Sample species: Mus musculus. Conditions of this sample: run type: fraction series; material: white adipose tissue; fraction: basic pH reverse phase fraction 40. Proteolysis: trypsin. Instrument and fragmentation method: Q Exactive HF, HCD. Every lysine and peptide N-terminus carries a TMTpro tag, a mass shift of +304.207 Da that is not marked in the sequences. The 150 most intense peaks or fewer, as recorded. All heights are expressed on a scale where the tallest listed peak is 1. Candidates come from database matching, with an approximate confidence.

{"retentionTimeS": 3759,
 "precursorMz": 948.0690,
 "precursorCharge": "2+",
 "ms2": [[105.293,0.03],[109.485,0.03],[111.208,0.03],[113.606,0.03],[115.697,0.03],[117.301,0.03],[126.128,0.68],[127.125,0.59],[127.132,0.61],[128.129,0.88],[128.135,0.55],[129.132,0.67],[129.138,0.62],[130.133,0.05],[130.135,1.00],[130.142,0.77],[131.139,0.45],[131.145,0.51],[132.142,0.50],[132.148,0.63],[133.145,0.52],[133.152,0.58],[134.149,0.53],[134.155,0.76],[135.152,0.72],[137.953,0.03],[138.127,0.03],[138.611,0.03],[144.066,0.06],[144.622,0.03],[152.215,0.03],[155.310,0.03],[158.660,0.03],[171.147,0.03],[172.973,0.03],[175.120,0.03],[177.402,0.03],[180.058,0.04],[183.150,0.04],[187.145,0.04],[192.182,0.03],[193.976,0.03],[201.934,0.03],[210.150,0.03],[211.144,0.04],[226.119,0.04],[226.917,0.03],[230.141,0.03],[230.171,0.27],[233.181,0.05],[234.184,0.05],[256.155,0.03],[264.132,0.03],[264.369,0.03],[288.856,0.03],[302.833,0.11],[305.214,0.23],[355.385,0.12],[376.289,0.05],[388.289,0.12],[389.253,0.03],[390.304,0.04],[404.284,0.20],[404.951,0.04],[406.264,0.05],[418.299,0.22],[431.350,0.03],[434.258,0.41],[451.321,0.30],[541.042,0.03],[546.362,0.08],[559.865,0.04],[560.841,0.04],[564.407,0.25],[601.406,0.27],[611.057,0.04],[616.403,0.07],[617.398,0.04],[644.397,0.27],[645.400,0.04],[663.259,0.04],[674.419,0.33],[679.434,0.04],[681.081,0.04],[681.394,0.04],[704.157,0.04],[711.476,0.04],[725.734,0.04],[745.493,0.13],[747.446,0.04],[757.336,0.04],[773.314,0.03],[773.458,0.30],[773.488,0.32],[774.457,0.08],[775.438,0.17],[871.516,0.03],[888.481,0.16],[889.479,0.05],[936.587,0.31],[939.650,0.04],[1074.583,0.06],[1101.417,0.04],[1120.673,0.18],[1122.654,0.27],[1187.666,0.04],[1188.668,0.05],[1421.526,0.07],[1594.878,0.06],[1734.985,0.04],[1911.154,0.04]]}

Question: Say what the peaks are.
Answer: 126.128: reporter ion; 127.125: reporter ion; 127.132: reporter ion; 128.129: reporter ion; 128.135: reporter ion; 129.132: reporter ion; 129.138: reporter ion; 130.133: reporter ion; 130.135: reporter ion; 130.142: reporter ion; 131.139: reporter ion; 131.145: reporter ion; 132.142: reporter ion; 132.148: reporter ion; 133.145: reporter ion; 133.152: reporter ion; 134.149: reporter ion; 134.155: reporter ion; 135.152: reporter ion; 305.214: tag ion; 390.304: a1; 418.299: b1; 451.321: y1; 546.362: b2; 564.407: y2; 617.398: b3; 674.419: b4; 679.434: y3; 745.493: a5; 773.488: b5; 1122.654: y7

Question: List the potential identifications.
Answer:
1. LQAGVPAFQDLK (confident)

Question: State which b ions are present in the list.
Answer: b1, b2, b3, b4 and b5.

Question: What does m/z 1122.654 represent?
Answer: At m/z 1122.654 the ion is y7, which denotes the last 7 residues (PAFQDLK), charge 1+.